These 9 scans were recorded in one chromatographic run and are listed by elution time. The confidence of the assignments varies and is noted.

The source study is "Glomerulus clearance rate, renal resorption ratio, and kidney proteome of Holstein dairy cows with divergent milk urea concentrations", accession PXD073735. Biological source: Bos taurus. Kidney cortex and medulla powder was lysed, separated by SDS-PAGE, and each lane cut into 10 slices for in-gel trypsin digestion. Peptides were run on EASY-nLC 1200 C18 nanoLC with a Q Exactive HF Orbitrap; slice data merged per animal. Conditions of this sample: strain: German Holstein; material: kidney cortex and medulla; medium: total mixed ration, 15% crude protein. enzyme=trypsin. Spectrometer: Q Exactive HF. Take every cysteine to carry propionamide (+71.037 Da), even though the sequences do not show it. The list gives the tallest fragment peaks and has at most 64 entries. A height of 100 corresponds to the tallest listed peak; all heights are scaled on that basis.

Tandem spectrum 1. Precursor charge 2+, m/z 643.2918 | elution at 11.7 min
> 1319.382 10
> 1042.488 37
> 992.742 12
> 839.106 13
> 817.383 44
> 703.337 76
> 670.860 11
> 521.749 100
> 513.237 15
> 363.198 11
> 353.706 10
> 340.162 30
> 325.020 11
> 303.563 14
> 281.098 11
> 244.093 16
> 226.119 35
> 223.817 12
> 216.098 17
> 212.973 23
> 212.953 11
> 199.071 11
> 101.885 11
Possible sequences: {"NEPQNPGAN[+0.9840]STR": 0.85}
Organism: Bos taurus
Observed mass: 1284.569 Da
Fragment ions:
ion	m/z
y3 +STR	363.20
y7	703.34
y8 +N	817.38
y10 +PQ	1042.49
y10²⁺	521.75
b2 +NE	244.09
y10-NH3²⁺	513.24
a2	216.10
int. PQ	226.12
int. PQN	340.16

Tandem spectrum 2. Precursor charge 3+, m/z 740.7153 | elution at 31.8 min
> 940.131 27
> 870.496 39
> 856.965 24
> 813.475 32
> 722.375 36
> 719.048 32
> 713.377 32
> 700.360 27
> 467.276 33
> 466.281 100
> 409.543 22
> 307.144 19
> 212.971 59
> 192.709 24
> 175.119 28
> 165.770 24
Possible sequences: {"KLASQGDSM[+15.9949]SSQLGPIHPPPR via the M+1 peak": 0.90}
Organism: Bos taurus
Observed mass: 2219.124 Da (M+1 peak)
Fragment ions:
ion	m/z
y1 +R	175.12
y4 +PPP	466.28
y7 +PIH	813.48
y8 +G	870.50
b7	700.36
prec-CH4SO³⁺	719.05

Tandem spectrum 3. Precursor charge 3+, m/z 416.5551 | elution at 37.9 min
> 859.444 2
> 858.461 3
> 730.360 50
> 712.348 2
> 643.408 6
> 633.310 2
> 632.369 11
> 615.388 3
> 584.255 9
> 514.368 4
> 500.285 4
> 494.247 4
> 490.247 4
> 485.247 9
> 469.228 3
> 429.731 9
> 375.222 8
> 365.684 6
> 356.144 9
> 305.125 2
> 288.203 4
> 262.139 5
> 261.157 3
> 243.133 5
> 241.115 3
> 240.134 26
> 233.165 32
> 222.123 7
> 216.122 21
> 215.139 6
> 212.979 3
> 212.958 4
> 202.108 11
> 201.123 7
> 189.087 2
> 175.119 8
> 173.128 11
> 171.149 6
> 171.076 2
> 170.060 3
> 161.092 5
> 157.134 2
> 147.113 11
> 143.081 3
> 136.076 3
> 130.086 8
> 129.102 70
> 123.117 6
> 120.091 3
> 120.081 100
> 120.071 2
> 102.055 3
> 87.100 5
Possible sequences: {"FIEKPE[+14.0157]DLDK": 0.90}
Organism: Bos taurus
Observed mass: 1246.643 Da
Fragment ions:
ion	m/z
y1 +K	147.11
y2 +D	262.14
y3 +L	375.22
y4 +D	490.25
y5 +E[+14.0157]	633.31
y6 +P	730.36
y6²⁺	365.68
y7 +K	858.46
y7²⁺	429.73
y8²⁺ +E	494.25
b2 +FI	261.16
y1-H2O	129.10
y1-NH3	130.09
y6-H2O	712.35
b4-H2O	500.29
b8-NH3²⁺	485.25
a2	233.17
int. IE-CO	215.14
int. IE	243.13
int. PE[+14.0157]D	356.14
int. PE[+14.0157]DL	469.23
int. PE[+14.0157]DLD	584.26
imm(E)	102.06
imm(F)	120.08

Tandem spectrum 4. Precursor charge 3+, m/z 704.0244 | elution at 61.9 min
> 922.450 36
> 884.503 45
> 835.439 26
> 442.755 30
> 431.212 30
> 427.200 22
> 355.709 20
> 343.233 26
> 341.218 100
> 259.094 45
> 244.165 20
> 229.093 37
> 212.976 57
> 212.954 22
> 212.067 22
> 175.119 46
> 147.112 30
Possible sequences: {"NNPSNQQQSGAVPFWLPPK via the M+1 peak": 0.90}
Organism: Bos taurus
Observed mass: 2109.051 Da (M+1 peak)
Fragment ions:
ion	m/z
y1 +K	147.11
y2 +P	244.17
y3 +P	341.22
y7	884.50
y7²⁺	442.76
b2 +NN	229.09
b2-NH3	212.07

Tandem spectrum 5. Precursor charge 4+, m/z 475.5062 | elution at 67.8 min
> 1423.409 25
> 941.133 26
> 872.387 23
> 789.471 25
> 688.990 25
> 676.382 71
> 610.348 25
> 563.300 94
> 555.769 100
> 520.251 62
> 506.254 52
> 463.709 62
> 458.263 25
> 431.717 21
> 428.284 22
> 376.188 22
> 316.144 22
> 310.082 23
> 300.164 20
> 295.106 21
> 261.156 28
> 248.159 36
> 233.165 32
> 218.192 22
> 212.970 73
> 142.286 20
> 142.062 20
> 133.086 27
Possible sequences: {"KN[+0.9840]GGLGHM[+15.9949]NIALLSDLTK": 0.65, "KNGGLGHM[+15.9949]N[+0.9840]IALLSDLTK": 0.20}
Organism: Bos taurus
Observed mass: 1897.996 Da
Fragment ions, assuming the first:
ion	m/z
y2 +TK	248.16
y5 +SDL	563.30
y6 +L	676.38
y7 +L	789.47
b9²⁺	463.71
b10²⁺ +I	520.25
b11²⁺ +A	555.77
y4-H2O	458.26

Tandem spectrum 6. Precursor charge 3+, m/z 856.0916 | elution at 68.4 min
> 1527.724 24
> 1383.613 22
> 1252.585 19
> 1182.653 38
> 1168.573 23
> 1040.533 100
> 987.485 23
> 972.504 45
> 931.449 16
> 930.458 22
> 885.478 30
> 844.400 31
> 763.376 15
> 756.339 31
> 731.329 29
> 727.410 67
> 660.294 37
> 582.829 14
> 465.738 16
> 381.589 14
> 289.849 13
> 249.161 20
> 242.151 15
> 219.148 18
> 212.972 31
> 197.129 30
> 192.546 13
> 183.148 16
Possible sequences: {"LYQDDKQFVDMPLSSAPDQVLR via the M+1 peak": 0.90}
Organism: Bos taurus
Observed mass: 2565.253 Da (M+1 peak)
Fragment ions:
ion	m/z
y6	727.41
y8 +SA	885.48
y9 +S	972.50
y11 +PL	1182.65
b6	763.38
b10	1252.59
b11 +M	1383.61
y11-H2O²⁺	582.83
a2	249.16

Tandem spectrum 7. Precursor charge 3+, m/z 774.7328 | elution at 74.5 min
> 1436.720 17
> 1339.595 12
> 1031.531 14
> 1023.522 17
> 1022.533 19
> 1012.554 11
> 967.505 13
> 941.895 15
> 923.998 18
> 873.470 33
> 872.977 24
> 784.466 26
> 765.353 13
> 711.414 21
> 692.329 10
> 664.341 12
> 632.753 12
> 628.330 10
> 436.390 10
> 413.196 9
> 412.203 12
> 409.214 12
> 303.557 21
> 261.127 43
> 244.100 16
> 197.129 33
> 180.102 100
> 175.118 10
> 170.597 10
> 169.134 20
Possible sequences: {"LM[+15.9949]QSTPVIDGHN[+0.9840]DLPWQLLK": 0.80}
Observed mass: 2321.177 Da
Fragment ions:
ion	m/z
y6	784.47
y12	1436.72
y15²⁺ +PVI	873.47
y16²⁺ +T	924.00
y17²⁺ +S	967.51
y18²⁺ +Q	1031.53
b2 +LM[+15.9949]	261.13
y18-H2O²⁺	1022.53
b2-CH4SO	197.13

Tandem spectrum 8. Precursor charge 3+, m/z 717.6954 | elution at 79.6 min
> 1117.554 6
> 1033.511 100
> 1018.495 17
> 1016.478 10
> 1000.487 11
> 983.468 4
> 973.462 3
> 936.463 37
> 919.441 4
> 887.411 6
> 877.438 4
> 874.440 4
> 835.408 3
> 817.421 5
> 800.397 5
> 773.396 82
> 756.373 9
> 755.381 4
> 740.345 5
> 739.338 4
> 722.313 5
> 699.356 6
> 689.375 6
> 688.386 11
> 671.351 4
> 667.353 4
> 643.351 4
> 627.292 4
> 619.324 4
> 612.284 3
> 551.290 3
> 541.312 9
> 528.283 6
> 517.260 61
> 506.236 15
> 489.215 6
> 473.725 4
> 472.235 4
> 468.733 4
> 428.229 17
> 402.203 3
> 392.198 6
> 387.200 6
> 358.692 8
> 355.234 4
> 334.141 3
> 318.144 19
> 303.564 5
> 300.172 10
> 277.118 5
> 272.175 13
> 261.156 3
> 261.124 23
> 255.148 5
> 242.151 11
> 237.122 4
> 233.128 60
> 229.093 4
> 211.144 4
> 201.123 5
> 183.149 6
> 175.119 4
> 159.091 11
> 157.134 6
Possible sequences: {"WLQLFEGSGVPYGPINNMK via the M+1 peak": 0.99}
Organism: Bos taurus
Observed mass: 2150.064 Da (M+1 peak)
Fragment ions:
ion	m/z
y3 +NMK	392.20
y4 +N	506.24
y5 +I	619.32
y6²⁺ +P	358.69
y7 +G	773.40
y7²⁺	387.20
y8 +Y	936.46
y8²⁺	468.73
y9 +P	1033.51
y9²⁺	517.26
b2 +WL	300.17
b3 +Q	428.23
b4 +L	541.31
b5 +F	688.39
b6 +E	817.42
b7 +G	874.44
b9 +SG	1018.50
b10 +V	1117.55
y2-NH3	261.12
y4-NH3	489.22
y6-NH3	699.36
y7-NH3	756.37
y8-NH3	919.44
y9-NH3	1016.48
b5-NH3	671.35
b6-NH3	800.40
b9-H2O	1000.49
a2	272.18
int. PI-CO	183.15
int. PI	211.14
int. NN	229.09
int. LQ	242.15
int. FE	277.12
int. PYG	318.14
int. FEG	334.14
int. LQL	355.23
int. PYGPI	528.28
imm(W)	159.09

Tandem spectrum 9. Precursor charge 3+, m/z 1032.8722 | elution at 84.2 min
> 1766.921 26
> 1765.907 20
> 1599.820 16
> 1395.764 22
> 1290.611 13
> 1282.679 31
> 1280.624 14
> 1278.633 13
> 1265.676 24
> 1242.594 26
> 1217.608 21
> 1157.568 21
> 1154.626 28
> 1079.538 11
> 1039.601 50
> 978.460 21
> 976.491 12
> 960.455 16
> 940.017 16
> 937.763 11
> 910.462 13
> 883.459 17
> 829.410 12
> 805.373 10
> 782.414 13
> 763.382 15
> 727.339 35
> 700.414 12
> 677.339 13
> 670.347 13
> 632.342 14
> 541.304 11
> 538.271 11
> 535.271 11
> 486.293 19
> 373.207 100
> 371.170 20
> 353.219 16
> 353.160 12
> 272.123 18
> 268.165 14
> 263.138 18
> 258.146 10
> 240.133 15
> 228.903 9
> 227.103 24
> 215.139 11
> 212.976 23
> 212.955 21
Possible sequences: {"ATLFQAMSQPAALPSWLQDPELTLLPEK via the M+1 peak": 0.90}
Organism: Bos taurus
Observed mass: 3095.595 Da (M+1 peak)
Fragment ions:
ion	m/z
y3 +PEK	373.21
y4 +L	486.29
y6 +TL	700.41
y9 +PEL	1039.60
y10 +D	1154.63
y11 +Q	1282.68
y12 +L	1395.76
y15 +PSW	1765.91
y15²⁺	883.46
y16²⁺ +L	940.02
b6	632.34
b7 +M	763.38
b9 +SQ	978.46
b12 +PAA	1217.61
y2-H2O	258.15
y11-NH3	1265.68
y13-H2O²⁺	782.41
b3-H2O	268.17
b9-H2O	960.46
int. TL	215.14
int. PE	227.10
int. PAA	240.13
int. PSW-H2O	353.16
int. PAAL	353.22
int. PSW	371.17
int. PSWLQD	727.34
y15 iso1	1766.92